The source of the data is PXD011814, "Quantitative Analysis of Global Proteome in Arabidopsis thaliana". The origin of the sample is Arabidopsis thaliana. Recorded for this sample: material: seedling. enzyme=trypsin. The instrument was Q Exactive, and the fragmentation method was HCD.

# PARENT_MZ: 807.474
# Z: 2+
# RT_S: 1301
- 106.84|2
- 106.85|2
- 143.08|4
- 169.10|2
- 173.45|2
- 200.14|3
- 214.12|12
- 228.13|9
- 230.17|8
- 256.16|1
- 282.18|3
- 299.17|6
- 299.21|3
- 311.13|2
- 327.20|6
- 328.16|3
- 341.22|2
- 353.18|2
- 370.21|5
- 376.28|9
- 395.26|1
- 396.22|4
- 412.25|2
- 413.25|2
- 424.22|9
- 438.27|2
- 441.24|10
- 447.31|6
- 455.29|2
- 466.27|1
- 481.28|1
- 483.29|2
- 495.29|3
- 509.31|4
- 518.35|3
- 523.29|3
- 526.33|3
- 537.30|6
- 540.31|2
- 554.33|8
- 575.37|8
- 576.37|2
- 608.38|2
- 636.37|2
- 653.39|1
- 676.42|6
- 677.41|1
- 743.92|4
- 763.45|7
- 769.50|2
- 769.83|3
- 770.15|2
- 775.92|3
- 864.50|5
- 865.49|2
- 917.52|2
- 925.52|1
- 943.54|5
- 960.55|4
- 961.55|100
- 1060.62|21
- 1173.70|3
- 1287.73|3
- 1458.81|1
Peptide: AAALNIVPTSTGAAK(+229.16)
Match confidence: 0.99
Modified residues: a TMT 6/10/11-plex tag on K15; Chemical formula: C68[13C]4H125N18[15N]O22; Intensity explained: 79%; Neutral mass: 1612.933 Da; Order taken from the database: none
Ion assignments:
- 143.08: b2
- 200.14: internal LN-CO
- 214.12: b3
- 228.13: internal LN
- 230.17: tag ion
- 256.16: internal AAL
- 299.17: internal ALN
- 299.21: a4
- 327.20: b4
- 341.22: internal LNI
- 370.21: internal AALN
- 376.28: y1
- 412.25: internal ALNI
- 413.25: a5
- 424.22: b5-NH3
- 441.24: b5
- 447.31: y2
- 481.28: y8^2+
- 518.35: y3
- 526.33: a6
- 537.30: b6-NH3
- 554.33: b6
- 575.37: y4
- 636.37: b7-NH3
- 653.39: b7
- 676.42: y5
- 763.45: y6
- 864.50: y7
- 943.54: y8-H2O
- 961.55: y8
- 1060.62: y9
- 1173.70: y10
- 1287.73: y11